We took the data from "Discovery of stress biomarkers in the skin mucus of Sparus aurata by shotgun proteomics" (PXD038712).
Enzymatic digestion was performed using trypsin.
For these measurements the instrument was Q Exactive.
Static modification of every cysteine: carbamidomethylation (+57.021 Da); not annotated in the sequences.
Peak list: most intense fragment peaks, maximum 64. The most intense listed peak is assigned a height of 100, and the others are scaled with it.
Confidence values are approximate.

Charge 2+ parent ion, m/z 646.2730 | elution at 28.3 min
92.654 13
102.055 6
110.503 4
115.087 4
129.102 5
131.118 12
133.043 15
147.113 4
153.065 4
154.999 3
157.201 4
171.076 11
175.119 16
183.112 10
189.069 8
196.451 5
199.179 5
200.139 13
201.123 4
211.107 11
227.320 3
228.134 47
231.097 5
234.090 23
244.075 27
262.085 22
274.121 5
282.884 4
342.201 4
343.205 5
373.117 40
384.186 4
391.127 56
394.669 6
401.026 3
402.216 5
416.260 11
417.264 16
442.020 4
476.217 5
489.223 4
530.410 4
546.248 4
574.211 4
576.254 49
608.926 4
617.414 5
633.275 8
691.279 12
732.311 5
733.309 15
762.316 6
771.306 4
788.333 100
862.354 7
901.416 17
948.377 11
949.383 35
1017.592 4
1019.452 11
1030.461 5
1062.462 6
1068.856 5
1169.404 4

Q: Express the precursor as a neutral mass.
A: 1290.531 Da, the result of (m/z minus 1.00728) times 2.

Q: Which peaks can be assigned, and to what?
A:
102.055 immonium E
133.043 a_1
175.119 y_1
231.097 int TE
234.090 a_2
244.075 b_2-H2O
262.085 b_2
373.117 b_3-H2O
391.127 b_3
394.669 y_7++
489.223 y_4
576.254 y_5
691.279 y_6
771.306 y_7-NH3
788.333 y_7
901.416 y_8
1030.461 y_9

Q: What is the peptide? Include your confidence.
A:
1. CTELPDSGPCR, very strong, 99%
Likely interfering peptide: LCSGLESPNCR, 2+, precursor 646.79. Ions: b_2 274.121, y_4 546.248, y_5 633.275, y_6 762.316, y_9 1019.452